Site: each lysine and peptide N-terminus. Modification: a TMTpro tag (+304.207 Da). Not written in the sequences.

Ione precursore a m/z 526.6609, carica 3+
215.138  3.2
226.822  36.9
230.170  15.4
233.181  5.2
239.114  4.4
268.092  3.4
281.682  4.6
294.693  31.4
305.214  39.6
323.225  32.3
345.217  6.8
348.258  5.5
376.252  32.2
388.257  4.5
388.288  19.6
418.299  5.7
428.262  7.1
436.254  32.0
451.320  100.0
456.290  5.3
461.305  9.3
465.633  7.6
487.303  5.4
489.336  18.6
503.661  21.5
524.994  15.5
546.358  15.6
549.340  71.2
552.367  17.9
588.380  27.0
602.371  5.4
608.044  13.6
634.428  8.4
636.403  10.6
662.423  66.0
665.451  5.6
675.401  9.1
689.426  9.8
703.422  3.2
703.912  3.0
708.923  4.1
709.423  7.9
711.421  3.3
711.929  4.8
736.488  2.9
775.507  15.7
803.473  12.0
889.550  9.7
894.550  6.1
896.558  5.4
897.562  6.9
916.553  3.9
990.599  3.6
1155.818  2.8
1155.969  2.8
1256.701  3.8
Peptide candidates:
1) MLLINTHK | 75%
2) MLLLNTHK | 25%
Leucine and isoleucine cannot be told apart here.
Marked peaks for the first candidate:
239.11 → int TH
294.69 → y2²⁺
305.21 → cleaved tag
345.22 → y3²⁺
436.25 → b1
451.32 → y1
549.34 → b2
588.38 → y2
634.43 → a3
662.42 → b3
689.43 → y3
775.51 → b4
803.47 → y4
889.55 → b5
916.55 → y5
990.60 → b6

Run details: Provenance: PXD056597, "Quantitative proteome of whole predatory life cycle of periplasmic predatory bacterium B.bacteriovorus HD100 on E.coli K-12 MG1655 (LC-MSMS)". Origin (species): Bdellovibrio bacteriovorus HD100. Recorded for this sample: strain: HD100 and K-12 MG1655; material: cell pellet; genotype: wild type; medium: Ca/HEPES buffer. Digestion protease: trypsin. Instrument = Orbitrap Fusion Lumos.